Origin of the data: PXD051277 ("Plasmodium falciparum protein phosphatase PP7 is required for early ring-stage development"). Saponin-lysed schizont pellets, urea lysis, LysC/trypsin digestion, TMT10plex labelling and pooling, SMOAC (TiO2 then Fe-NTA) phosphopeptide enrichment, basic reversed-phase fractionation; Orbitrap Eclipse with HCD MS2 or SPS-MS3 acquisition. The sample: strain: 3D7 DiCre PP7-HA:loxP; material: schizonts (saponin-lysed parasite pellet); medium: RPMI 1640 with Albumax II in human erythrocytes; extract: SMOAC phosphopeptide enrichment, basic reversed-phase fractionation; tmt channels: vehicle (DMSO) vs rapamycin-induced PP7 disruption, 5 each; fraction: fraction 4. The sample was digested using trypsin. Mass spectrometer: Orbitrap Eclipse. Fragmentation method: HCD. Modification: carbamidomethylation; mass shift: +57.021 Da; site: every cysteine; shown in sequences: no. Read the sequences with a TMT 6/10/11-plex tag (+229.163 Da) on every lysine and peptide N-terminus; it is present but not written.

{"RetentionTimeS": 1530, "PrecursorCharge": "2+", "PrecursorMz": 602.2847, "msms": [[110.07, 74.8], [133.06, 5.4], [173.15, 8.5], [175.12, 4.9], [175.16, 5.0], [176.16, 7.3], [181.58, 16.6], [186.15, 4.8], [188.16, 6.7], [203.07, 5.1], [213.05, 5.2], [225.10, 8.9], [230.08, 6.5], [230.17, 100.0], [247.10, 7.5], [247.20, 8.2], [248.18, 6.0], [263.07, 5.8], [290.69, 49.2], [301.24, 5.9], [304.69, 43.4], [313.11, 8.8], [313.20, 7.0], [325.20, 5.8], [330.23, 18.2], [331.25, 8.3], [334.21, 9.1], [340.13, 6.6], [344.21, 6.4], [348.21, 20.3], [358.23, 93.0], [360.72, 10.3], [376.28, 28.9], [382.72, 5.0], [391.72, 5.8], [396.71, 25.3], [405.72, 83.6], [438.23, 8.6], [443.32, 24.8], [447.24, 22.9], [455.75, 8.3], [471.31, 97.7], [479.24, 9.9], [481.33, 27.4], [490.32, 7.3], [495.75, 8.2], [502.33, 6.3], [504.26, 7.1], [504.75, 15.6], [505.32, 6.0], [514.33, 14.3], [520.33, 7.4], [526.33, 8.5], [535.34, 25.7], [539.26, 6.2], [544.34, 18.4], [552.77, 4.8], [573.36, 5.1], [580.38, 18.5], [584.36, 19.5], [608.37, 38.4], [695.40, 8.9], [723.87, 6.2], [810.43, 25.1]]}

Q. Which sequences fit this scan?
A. QIHSDM[Oxidation]NN
Reliability: high, 99%

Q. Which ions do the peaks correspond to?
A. 110.07: H immonium, 133.06: y1, 203.07: SD internal, 225.10: HS internal, 230.08: y2-NH3, 230.17: intact tag, 247.10: y2, 263.07: DM[Oxidation] internal, 330.23: a1, 340.13: HSD internal, 348.21: b4 2+, 358.23: b1, 396.71: b5-H2O 2+, 405.72: b5 2+, 443.32: a2, 471.31: b2, 479.24: b6 2+, 580.38: a3, 608.37: b3, 695.40: b4, 810.43: b5

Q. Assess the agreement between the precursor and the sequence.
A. The calculated value is m/z 602.2849, and the resulting error is -0.4 ppm.

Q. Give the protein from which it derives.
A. Stomatin-like protein, putative (PF3D7_0318100, O77376), residues 367 to 374.

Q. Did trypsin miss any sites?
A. Zero.

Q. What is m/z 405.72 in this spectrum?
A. Ion: b5 2+. m/z: 405.72. Corresponds to the first 5 residues (QIHSD), charge 2+.